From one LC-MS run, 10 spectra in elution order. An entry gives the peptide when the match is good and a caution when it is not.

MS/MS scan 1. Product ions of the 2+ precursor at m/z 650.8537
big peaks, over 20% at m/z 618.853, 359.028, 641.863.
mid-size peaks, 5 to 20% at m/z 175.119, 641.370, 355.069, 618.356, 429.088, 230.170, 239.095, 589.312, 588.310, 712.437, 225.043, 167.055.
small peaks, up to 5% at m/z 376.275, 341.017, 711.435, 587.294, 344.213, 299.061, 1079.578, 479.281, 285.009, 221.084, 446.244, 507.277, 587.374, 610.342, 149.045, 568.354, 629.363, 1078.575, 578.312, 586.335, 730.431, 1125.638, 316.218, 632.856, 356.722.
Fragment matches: 618.853 (precursor-CH4SO^2); 230.170 (tag ion); 376.275 (y1); 344.213 (b1); 479.281 (a2); 507.277 (b2); 578.312 (b3); 730.431 (y5-CH4SO); 316.218 (a1)
First choice: (tmt)-NYAM(ox)AEK(tmt) (probable)
Modifications: a TMT 6/10/11-plex tag on the N-terminus, oxidation on M4 and a TMT 6/10/11-plex tag on K7
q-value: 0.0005

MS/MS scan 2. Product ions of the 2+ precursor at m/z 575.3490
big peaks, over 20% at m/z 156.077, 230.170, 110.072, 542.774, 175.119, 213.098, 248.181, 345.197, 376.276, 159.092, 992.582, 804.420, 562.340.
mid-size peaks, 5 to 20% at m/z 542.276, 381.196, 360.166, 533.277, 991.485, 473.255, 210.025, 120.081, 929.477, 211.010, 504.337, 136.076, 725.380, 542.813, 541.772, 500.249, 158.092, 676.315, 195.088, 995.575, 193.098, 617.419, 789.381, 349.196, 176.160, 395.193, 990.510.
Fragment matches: 230.170 (tag ion); 376.276 (y1); 533.277 (b3); 504.337 (y3); 617.419 (y4)
First choice: (tmt)-SSELGAK(tmt) (probable)
Modifications: a TMT 6/10/11-plex tag on the N-terminus and a TMT 6/10/11-plex tag on K7
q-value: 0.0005

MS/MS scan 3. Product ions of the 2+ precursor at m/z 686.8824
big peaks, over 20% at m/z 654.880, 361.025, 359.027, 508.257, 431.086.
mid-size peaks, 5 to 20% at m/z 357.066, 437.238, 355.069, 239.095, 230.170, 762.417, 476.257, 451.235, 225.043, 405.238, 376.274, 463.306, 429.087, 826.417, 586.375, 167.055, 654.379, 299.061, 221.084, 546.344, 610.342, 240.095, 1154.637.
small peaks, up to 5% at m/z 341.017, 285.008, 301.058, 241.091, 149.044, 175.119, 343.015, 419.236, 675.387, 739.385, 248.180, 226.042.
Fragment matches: 654.880 (precursor-CH4SO^2); 230.170 (tag ion); 376.274 (y1)
First choice: (tmt)-M(ox)AYEGTVK(tmt) (uncertain)

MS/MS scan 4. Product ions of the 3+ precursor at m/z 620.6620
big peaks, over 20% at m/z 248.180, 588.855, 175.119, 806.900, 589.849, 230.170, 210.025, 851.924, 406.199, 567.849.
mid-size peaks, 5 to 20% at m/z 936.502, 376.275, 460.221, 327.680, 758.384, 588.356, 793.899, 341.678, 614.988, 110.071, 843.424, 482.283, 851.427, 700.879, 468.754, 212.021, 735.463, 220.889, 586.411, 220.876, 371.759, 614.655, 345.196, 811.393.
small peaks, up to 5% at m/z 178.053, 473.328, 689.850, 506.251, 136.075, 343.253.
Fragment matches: 175.119 (y1); 230.170 (tag ion); 406.199 (b4^2); 936.502 (y8); 341.678 (b3^2); 614.988 (precursor-NH3^3); 110.071 (H immonium); 843.424 (b12^2); 468.754 (y8^2); 614.655 (precursor-H2O^3); 811.393 (b4)
First choice: (tmt)-EWHELPANHTLQR (probable)
Modifications: a TMT 6/10/11-plex tag on the N-terminus
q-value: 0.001

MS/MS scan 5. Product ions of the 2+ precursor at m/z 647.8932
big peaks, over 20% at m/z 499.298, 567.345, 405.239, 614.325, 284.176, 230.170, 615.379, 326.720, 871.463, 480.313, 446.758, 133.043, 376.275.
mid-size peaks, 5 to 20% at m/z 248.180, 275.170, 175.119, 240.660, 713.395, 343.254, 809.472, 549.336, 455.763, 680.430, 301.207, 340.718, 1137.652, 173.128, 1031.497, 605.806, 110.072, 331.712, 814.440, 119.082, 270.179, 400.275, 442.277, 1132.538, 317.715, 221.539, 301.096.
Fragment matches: 230.170 (tag ion); 376.275 (y1); 301.207 (b1); 400.275 (b2)
First choice: (tmt)-AVGVEYAK(tmt) (probable)
Modifications: a TMT 6/10/11-plex tag on the N-terminus and a TMT 6/10/11-plex tag on K8
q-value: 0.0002

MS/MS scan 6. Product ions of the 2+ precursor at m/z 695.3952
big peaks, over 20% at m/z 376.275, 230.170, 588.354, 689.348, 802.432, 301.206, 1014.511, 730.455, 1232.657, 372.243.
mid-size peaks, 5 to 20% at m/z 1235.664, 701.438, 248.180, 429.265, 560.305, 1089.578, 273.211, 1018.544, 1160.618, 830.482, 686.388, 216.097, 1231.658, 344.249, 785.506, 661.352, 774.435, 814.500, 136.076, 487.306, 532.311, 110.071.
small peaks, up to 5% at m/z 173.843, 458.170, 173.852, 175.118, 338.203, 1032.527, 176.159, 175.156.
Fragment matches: 376.275 (y1); 230.170 (tag ion); 588.354 (y3); 689.348 (b5); 802.432 (b6); 301.206 (b1); 1014.511 (b8); 372.243 (b2); 701.438 (y4); 429.265 (b3); 560.305 (b4); 1089.578 (y8); 273.211 (a1); 1018.544 (y7); 830.482 (y5); 686.388 (precursor-H2O^2); 344.249 (a2); 661.352 (a5); 774.435 (a6); 532.311 (a4)
First choice: (tmt)-AAGMELPDK(tmt) (secure)
Modifications: a TMT 6/10/11-plex tag on the N-terminus and a TMT 6/10/11-plex tag on K9
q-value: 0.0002

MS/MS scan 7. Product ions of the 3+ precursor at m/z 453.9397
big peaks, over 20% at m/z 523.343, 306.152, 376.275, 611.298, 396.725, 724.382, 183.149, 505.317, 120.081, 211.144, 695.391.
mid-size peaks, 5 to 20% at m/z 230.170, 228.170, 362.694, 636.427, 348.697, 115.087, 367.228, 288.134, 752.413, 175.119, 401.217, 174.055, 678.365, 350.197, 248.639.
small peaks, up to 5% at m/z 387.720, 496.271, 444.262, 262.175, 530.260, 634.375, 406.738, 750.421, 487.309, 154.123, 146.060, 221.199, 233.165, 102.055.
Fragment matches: 523.343 (y2); 306.152 (b3^2); 376.275 (y1); 611.298 (b3); 724.382 (b4); 120.081 (F immonium); 230.170 (tag ion); 362.694 (b4^2); 636.427 (y3); 367.228 (b1); 248.639 (b2^2); 496.271 (b2); 262.175 (y2^2); 102.055 (E immonium)
First choice: (tmt)-HEDLIFK(tmt) (secure)
Modifications: a TMT 6/10/11-plex tag on the N-terminus and a TMT 6/10/11-plex tag on K7
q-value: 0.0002

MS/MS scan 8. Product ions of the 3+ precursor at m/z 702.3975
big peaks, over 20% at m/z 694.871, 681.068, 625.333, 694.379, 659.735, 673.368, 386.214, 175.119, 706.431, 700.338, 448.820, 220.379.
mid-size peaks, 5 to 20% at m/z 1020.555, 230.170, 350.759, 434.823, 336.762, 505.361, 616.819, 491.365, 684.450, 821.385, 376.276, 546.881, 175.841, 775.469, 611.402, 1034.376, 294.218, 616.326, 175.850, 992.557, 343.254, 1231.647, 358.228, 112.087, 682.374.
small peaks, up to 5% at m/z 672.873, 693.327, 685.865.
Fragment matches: 681.068 (precursor-CH4SO^3); 175.119 (y1); 448.820 (b4^2); 230.170 (tag ion); 350.759 (b2^2); 505.361 (b5^2); 294.218 (b1^2); 112.087 (R-NH3 immonium)
First choice: (tmt)-K(tmt)IPVIM(ox)EAQEVM(ox)AR (probable)
Modifications: a TMT 6/10/11-plex tag on the N-terminus, a TMT 6/10/11-plex tag on K1, oxidation on M6 and oxidation on M12
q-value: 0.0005

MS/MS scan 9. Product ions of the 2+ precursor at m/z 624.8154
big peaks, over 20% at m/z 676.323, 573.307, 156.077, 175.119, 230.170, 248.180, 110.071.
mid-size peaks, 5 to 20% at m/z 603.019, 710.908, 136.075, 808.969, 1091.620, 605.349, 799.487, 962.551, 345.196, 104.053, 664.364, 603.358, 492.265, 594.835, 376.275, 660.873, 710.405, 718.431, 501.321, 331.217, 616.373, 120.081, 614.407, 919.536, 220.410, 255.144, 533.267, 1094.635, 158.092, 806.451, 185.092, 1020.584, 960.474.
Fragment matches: 676.323 (y5); 573.307 (b3); 175.119 (y1); 230.170 (tag ion); 345.196 (b1); 104.053 (M immonium); 158.092 (y1-NH3)
First choice: (tmt)-DLDPWSMR (probable)
Modifications: a TMT 6/10/11-plex tag on the N-terminus
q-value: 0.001

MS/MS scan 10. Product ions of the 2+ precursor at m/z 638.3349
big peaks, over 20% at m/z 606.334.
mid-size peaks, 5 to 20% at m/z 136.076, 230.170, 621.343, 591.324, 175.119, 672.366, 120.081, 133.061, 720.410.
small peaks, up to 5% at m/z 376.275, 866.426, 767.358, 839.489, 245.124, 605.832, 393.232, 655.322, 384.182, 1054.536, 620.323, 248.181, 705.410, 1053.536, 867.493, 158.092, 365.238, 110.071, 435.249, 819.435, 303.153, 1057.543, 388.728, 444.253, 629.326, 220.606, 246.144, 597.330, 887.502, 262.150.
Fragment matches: 606.334 (precursor-CH4SO^2); 136.076 (Y immonium); 230.170 (tag ion); 621.343 (b3); 591.324 (y5-CH4SO); 175.119 (y1); 120.081 (F immonium); 720.410 (b4); 245.124 (y2-NH3); 393.232 (b1); 655.322 (y5); 158.092 (y1-NH3); 365.238 (a1); 819.435 (y7-CH4SO); 629.326 (precursor-H2O^2); 262.150 (y2)
First choice: (tmt)-YLDVFM(ox)SR (secure)
Modifications: a TMT 6/10/11-plex tag on the N-terminus and oxidation on M6
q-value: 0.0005

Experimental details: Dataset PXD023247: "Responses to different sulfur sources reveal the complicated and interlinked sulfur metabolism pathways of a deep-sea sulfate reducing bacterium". The sample under study is from Oceanidesulfovibrio marinus. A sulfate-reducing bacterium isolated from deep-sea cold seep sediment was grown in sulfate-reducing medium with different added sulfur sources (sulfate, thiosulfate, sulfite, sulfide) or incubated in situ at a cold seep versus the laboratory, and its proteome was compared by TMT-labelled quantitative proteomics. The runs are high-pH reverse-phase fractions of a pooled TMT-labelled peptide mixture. Experimental condition: run type: fraction series; strain: CS1; material: cells. The proteins underwent trypsin digestion. The mass spectrometer used was Q Exactive Plus, with HCD as the fragmentation method.